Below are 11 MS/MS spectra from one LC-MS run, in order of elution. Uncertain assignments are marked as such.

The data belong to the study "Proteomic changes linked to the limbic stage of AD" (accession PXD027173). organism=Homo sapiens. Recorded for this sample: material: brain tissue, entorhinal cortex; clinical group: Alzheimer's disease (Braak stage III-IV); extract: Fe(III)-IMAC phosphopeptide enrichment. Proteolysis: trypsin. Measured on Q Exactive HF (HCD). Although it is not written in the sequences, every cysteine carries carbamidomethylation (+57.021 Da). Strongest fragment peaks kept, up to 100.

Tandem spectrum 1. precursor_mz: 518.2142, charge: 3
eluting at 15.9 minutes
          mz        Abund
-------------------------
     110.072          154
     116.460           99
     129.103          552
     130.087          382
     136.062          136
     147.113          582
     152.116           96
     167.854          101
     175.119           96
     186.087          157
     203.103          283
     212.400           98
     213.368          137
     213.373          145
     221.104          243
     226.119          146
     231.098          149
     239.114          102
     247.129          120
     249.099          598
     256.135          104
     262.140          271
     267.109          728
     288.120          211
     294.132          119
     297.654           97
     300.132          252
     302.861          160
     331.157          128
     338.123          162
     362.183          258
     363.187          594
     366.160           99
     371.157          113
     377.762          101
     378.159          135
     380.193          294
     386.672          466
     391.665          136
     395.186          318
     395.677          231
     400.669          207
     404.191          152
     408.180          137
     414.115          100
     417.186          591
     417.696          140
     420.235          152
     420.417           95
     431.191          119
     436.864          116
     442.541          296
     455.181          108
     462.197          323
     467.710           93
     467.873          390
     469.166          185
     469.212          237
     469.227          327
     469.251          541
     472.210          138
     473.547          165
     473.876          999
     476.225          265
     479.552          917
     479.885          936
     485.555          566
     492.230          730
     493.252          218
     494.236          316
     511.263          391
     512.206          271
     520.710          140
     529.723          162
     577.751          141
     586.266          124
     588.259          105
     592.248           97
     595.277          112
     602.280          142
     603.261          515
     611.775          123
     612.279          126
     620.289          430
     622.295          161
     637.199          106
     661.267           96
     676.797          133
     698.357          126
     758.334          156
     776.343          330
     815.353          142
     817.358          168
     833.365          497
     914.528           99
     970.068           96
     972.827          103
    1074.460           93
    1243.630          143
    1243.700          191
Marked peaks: Imm-H 110.072, y1-H2O 129.103, y1-NH3 130.087, y1 147.113, a2 239.114, b2-H2O 249.099, y2 262.140, b2 267.109, int. NQG 300.132, b6-H2O++ 331.157, b3-H2O 362.183, y3 363.187, b3 380.193, y8-H3PO4++ 417.186, b4-H2O 476.225, prec-H3PO4+++ 485.555, y4 492.230, int. HLNQ 493.252, b4 494.236, prec-H2O+++ 512.206, y5-H2O 602.280, y5-NH3 603.261, y5 620.289, b5 622.295, y7-H3PO4 776.343, y8-H3PO4 833.365
ID: EHLNQGS(+79.97)SQETDK
Chance of being right: 80%
Also possible: EHLNQGSS(+79.97)QETDK (confidence 15%)
Positional isomers that this scan does not fully resolve.

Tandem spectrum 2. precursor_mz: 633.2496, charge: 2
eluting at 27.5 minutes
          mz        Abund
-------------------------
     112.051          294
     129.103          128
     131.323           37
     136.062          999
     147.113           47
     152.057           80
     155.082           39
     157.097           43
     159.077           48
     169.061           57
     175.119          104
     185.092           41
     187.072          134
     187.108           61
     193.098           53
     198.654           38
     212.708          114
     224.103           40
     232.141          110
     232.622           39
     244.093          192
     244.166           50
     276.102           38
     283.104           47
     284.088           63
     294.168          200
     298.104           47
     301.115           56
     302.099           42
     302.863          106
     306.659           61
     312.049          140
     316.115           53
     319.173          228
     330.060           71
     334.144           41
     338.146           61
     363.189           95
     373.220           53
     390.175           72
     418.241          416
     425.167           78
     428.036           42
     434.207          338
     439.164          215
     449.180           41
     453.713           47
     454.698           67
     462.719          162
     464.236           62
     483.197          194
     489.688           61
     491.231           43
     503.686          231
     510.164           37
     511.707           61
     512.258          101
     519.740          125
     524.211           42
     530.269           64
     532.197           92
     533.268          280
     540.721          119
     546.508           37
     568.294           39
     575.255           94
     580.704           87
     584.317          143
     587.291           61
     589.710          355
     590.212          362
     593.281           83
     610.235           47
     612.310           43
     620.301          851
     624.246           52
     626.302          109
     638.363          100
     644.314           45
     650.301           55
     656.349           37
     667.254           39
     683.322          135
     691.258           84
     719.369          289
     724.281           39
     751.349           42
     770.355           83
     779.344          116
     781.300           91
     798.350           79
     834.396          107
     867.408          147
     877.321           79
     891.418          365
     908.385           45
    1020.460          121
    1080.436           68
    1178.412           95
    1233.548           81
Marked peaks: a2 159.077, b2-H2O 169.061, y1 175.119, b2 187.072, y2 232.141, b3 244.093, b4-H2O 283.104, b4 301.115, y11-H3PO4++ 434.207, y12-H3PO4++ 462.719, y11++ 483.197, y13-H3PO4++ 491.231, y12++ 511.707, y6-H3PO4 512.258, y14-H3PO4++ 519.740, b7-H2O 524.211, y6 610.235, prec-H2O++ 624.246, y8-H3PO4 626.302, y7 667.254, y9-H3PO4 683.322, y8 724.281, y10-H3PO4 770.355, y9 781.300, y11-H3PO4 867.408
ID: (+42.01)-SGGGPSGGGPGGS(+79.97)GR
Chance of being right: 85%
Also possible: (+42.01)-SGGGPS(+79.97)GGGPGGSGR (confidence 15%)
Positional isomers that this scan does not fully resolve.
Chemical formula: C45H73N18O23P

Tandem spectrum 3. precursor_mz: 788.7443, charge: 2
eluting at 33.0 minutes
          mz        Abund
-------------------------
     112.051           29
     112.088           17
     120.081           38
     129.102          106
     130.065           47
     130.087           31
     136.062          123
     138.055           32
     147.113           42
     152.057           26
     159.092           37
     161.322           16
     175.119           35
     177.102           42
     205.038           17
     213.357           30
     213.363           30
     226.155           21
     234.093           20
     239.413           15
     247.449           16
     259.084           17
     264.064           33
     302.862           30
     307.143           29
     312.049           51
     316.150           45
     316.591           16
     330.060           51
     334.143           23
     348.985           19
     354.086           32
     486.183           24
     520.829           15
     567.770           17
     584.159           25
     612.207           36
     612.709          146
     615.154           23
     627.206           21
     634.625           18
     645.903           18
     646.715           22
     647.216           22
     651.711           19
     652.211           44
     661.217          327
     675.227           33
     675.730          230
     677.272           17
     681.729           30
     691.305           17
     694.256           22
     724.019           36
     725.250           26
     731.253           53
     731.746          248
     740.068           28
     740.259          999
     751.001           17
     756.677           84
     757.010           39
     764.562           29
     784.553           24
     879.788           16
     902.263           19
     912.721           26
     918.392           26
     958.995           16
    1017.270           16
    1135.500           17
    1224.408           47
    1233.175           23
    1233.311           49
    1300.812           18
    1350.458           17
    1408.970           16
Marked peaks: y1-H2O 129.102, y1-NH3 130.087, y1 147.113, Imm-W 159.092, y2 307.143, b2 354.086, y9++ 612.207, y4 627.206, y10-H3PO4++ 646.715, y10-H3PO4++ M+1 647.216, b5 675.227, y6 902.263
ID: WS(+79.97)PSHCDCCCK
Chance of being right: 90%
Chemical formula: C58H86N19O23PS4; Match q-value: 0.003

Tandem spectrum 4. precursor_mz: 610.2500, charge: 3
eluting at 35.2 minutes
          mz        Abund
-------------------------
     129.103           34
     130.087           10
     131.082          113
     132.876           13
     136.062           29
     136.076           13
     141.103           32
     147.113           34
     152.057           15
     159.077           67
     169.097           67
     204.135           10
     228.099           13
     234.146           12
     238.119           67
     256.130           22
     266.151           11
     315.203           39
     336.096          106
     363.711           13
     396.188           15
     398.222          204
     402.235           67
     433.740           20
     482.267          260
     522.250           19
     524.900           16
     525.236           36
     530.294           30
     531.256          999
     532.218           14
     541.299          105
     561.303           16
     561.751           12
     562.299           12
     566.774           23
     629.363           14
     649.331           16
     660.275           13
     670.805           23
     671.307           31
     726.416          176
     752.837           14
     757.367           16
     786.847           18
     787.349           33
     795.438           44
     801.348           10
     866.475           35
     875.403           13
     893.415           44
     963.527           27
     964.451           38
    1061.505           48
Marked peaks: y1-H2O 129.103, y1-NH3 130.087, a2 131.082, Imm-Y 136.076, y1 147.113, b2 159.077, y2 204.135, b3-H3PO4 228.099, y14++ 670.805, y14++ M+1 671.307, y8 757.367, y16-H3PO4++ 786.847, y16-H3PO4++ M+1 787.349
ID: SAS(+79.97)YSSGHSQGPGPNMGK
Chance of being right: 75%
Also possible: anything else (confidence 25%)

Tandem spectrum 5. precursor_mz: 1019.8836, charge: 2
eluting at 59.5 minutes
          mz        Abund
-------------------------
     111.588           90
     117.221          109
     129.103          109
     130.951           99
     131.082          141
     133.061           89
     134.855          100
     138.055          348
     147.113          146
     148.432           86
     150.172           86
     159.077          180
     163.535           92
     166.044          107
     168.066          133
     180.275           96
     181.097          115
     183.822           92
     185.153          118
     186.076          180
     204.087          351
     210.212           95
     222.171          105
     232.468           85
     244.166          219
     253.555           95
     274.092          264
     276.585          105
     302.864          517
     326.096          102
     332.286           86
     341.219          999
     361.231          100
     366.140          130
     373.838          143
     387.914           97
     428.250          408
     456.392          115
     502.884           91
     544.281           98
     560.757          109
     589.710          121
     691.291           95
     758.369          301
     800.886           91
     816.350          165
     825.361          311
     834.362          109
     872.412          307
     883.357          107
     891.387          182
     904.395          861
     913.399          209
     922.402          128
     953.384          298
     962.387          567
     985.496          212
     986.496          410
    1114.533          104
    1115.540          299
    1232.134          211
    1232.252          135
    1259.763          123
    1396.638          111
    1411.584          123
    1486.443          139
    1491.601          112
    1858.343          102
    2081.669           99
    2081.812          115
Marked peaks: y1-H2O 129.103, a2 131.082, y1 147.113, b2 159.077, y2 244.166, y3 341.219, y4 428.250, y7 758.369, y8 872.412, y9 985.496, y10 1114.533
ID: SASS(+79.97)DTS(+79.97)EELNSQDSPPK
Chance of being right: 25%
Also possible: SASS(+79.97)DT(+79.97)SEELNSQDSPPK (confidence 15%); SAS(+79.97)SDTS(+79.97)EELNSQDSPPK (confidence 15%); SASSDT(+79.97)S(+79.97)EELNSQDSPPK (confidence 15%); anything else (confidence 30%)
Positional isomers that this scan does not fully resolve.

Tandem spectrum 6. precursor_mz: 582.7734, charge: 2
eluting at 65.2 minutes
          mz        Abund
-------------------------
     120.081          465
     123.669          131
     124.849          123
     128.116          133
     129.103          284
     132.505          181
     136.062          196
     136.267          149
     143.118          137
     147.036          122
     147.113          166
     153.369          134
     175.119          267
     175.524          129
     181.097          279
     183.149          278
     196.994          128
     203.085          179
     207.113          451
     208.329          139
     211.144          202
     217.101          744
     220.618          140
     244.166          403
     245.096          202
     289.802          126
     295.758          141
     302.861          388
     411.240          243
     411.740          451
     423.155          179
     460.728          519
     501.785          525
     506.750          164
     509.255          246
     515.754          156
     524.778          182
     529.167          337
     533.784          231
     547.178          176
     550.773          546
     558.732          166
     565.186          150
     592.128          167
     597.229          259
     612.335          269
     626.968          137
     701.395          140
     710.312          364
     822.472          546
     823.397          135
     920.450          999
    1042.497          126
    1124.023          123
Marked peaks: y1-H2O 129.103, y1 147.113, b2-CH4SO 181.097, a2 217.101, y2 244.166, b2 245.096, y8-H3PO4++ 411.740, y8++ 460.728, y9++ 509.255, prec-H3PO4++ 533.784, prec-CH4SO++ 550.773, y5 597.229, y6-H3PO4 612.335, y6 710.312, y8-H3PO4 822.472, y7 823.397, y8 920.450
ID: M(+15.99)PPLIADS(+79.97)PK
Chance of being right: 99%
Chemical formula: C48H82N11O18PS; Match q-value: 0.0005

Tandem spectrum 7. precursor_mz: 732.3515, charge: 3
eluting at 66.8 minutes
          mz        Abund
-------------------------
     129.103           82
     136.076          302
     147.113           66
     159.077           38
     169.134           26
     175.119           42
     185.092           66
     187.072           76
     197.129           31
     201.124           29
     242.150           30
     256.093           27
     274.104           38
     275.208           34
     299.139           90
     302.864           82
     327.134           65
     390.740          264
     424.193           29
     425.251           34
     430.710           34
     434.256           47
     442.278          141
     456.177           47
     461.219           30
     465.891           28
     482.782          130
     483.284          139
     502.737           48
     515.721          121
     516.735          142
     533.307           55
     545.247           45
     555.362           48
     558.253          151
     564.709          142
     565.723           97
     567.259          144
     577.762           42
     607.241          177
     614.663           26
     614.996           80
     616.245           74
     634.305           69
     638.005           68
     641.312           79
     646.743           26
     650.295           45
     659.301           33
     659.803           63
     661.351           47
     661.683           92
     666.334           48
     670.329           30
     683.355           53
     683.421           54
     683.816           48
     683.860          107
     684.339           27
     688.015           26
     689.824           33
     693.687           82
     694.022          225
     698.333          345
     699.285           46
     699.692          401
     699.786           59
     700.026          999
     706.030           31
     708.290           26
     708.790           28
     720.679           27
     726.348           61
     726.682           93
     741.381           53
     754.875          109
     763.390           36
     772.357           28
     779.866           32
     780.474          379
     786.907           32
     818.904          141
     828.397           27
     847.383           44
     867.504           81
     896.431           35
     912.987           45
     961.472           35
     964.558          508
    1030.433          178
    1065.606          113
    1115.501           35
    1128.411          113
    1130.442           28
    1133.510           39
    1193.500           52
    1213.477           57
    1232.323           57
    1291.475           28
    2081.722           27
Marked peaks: a2 159.077, y1 175.119, int. SP 185.092, b2 187.072, int. GAL 242.150, b3-H2O 256.093, b3 274.104, y8++ 390.740, b9-H3PO4++ 424.193, y4-NH3 425.251, y9++ 434.256, y4 442.278, y10++ 482.782, y10++ M+1 483.284, b11-H3PO4++ 516.735, y11++ 533.307, y5 555.362, b11++ 565.723, b12-H2O++ 607.241, b12++ 616.245, b14-H3PO4++ 659.301, y20+++ 670.329, y7 683.421, b14-H2O++ 699.285, prec-H3PO4+++ 699.692, b14-H2O++ M+1 699.786, b14++ 708.290, b14++ M+1 708.790, prec-H2O+++ 726.348, prec-NH3+++ 726.682, y8 780.474, b18-H3PO4++ 828.397, b9-H3PO4 847.383, y9 867.504, y19++ 961.472, y10 964.558, y11 1065.606, b11 1130.442, b12-H3PO4 1133.510, b12-H2O 1213.477
ID: DASPGRGS(+79.97)HGQTPSPGALPLGR
Chance of being right: 95%
Chemical formula: C88H144N31O33P; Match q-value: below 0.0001

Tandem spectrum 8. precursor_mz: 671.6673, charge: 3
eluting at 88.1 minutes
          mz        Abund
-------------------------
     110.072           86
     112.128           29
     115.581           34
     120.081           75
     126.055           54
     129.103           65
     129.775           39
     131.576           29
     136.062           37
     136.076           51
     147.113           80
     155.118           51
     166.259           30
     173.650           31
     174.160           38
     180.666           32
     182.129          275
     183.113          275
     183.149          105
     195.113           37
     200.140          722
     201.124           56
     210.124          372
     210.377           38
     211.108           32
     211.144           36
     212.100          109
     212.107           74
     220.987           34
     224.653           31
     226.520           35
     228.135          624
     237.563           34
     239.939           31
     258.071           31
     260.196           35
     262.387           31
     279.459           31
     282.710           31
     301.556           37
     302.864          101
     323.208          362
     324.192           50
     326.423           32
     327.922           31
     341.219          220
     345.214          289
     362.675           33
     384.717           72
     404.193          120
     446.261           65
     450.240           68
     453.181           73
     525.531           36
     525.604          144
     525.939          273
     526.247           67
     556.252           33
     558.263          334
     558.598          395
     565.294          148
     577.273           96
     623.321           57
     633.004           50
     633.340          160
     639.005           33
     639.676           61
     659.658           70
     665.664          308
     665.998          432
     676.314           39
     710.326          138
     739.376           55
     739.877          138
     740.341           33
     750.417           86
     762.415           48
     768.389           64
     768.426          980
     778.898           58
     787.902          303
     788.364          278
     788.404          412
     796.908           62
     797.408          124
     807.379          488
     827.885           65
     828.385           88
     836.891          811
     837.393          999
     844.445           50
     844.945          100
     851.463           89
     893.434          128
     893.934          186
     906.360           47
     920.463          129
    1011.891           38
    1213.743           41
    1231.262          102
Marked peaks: Imm-H 110.072, Imm-F 120.081, y1-H2O 129.103, y1 147.113, int. LP-CO 183.149, int. PP 195.113, a2 200.140, b2-H2O 210.124, b2-NH3 211.108, int. LP 211.144, b2 228.135, b3-H2O 323.208, b3-NH3 324.192, b3 341.219, y3 345.214, y7++ 384.717, y4 446.261, b9-H2O++ 450.240, y15+++ 558.263, y15+++ M+1 558.598, int. PPGTSH 577.273, prec-H3PO4+++ 639.005, prec-H2O+++ 665.664, prec-NH3+++ 665.998, y14-H3PO4++ 739.376, y7-H2O 750.417, b8-H2O 762.415, y7 768.426, y15-H3PO4++ 787.902, y14++ 788.364, y15-H3PO4++ M+1 788.404, y15-H2O++ 827.885, y15-NH3++ 828.385, y15++ 836.891, y15++ M+1 837.393, y16-H3PO4++ 844.445, y16-H3PO4++ M+1 844.945, y8-H3PO4 851.463, y16++ 893.434, y16++ M+1 893.934
ID: QVLPPGTSHFT(+79.97)PPQTPTK
Chance of being right: 55%
Also possible: QVLPPGTS(+79.97)HFTPPQTPTK (confidence 20%); QVLPPGT(+79.97)SHFTPPQTPTK (confidence 10%)
Positional isomers that this scan does not fully resolve.

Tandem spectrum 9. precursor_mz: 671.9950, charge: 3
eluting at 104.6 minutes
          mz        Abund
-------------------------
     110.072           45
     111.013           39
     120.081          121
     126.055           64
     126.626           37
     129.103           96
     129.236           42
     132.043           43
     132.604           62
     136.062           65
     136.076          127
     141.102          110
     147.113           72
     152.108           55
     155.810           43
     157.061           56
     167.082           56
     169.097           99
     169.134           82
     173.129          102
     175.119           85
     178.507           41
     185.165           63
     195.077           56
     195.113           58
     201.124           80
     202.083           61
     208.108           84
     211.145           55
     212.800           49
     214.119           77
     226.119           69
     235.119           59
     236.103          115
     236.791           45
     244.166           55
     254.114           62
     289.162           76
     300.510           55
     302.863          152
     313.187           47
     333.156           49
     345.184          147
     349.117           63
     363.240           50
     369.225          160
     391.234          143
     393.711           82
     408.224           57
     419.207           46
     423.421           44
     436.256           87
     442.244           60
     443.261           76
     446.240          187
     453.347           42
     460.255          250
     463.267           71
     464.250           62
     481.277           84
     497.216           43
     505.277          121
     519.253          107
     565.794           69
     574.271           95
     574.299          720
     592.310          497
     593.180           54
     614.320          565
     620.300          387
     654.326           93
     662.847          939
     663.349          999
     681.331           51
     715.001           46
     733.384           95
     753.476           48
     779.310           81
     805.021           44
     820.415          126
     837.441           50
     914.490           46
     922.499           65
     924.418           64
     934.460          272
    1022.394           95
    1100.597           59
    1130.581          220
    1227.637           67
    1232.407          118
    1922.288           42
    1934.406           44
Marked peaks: b2-H3PO4 157.061, y1 175.119, b3-H3PO4 254.114, y2 289.162, int. PPPV 391.234, int. PPVN 408.224, int. PPLQ 436.256, b5-H3PO4 464.250, int. PPPVN 505.277, y4 519.253, y10++ 565.794, b6-H3PO4 592.310, y11++ 614.320, y5 620.300, y12++ 662.847, y12++ M+1 663.349, y6 733.384, y7 820.415, y8 934.460, y10 1130.581, y11 1227.637
ID: SS(+79.97)PPLQPPPVNSLTTENR
Chance of being right: 70%
Also possible: S(+79.97)SPPLQPPPVNSLTTENR (confidence 30%)
Positional isomers that this scan does not fully resolve.

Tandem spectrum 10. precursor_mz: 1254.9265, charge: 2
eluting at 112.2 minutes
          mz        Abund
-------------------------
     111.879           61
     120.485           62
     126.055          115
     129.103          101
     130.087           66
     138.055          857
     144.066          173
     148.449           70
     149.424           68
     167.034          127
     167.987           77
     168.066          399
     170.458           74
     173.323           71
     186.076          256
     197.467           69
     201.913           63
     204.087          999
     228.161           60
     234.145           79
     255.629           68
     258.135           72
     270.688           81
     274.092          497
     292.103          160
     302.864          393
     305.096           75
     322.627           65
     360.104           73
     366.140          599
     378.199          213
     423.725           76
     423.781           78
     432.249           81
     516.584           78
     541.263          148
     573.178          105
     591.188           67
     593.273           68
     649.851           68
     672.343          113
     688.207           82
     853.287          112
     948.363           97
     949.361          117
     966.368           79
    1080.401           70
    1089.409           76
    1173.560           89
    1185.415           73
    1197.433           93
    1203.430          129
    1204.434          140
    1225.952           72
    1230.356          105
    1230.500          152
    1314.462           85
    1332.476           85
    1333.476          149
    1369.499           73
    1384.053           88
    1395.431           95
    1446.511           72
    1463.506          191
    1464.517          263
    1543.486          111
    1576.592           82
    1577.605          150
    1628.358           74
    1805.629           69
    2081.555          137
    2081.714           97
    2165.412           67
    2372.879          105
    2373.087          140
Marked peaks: y1-H2O 129.103, y1-NH3 130.087, y2 234.145, y4 378.199, y5 541.263, b6-H3PO4 573.178, b7-H3PO4 688.207, b9-H3PO4 948.363, b9-H3PO4 M+1 949.361, y11-H2O 1185.415, y11 1203.430, y11 M+1 1204.434, y12-H2O 1314.462, y12 1332.476, y13 1463.506, y13 M+1 1464.517, y14 1576.592, y14 M+1 1577.605
ID: DSGS(+79.97)DEDFLMEDDDDSDYGSSK
Chance of being right: 50%
Also possible: DS(+79.97)GSDEDFLMEDDDDSDYGSSK (confidence 30%); DSGSDEDFLMEDDDDS(+79.97)DYGSSK (confidence 10%)
Positional isomers that this scan does not fully resolve.

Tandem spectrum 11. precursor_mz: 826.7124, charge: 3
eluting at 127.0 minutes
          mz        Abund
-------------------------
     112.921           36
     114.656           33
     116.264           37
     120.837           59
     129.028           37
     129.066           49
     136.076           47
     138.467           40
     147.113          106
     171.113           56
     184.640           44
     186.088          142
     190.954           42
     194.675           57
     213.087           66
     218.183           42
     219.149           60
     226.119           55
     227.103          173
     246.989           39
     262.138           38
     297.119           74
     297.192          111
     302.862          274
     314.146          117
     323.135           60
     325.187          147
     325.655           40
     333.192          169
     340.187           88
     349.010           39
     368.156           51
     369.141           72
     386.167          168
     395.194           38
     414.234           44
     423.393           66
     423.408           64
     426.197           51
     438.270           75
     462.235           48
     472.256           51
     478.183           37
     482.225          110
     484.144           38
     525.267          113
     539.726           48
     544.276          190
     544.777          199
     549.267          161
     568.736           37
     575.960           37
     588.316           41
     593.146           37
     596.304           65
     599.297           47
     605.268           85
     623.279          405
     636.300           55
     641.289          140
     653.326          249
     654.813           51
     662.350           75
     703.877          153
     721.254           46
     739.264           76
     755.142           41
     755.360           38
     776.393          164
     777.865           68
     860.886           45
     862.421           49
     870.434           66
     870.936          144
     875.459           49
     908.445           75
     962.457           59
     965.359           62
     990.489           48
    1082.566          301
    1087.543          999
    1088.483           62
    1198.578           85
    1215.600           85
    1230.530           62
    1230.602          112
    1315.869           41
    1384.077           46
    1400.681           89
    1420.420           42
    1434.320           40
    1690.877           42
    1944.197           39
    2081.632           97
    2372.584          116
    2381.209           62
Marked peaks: y1 147.113, int. GQQ 314.146, y2 333.192, int. PEL 340.187, b4-H3PO4 386.167, int. VNIS 414.234, int. PDVN 426.197, y3 462.235, int. PSAPE 482.225, b4 484.144, int. PELGQ 525.267, y9++ 544.276, y9++ M+1 544.777, y4 549.267, y10-H2O++ 599.297, b7-H3PO4 641.289, int. PELGQQ 653.326, y5 662.350, b7-H2O 721.254, b7 739.264, y6 776.393, y15++ 870.434, y7 875.459, b9 965.359, y8 990.489, y9 1087.543, y10-NH3 1198.578, y10 1215.600, y12 1400.681
ID: QSST(+79.97)PSAPELGQQPDVNISEWK
Chance of being right: 40%
Also possible: QS(+79.97)STPSAPELGQQPDVNISEWK (confidence 30%); QSS(+79.97)TPSAPELGQQPDVNISEWK (confidence 25%)
Positional isomers that this scan does not fully resolve.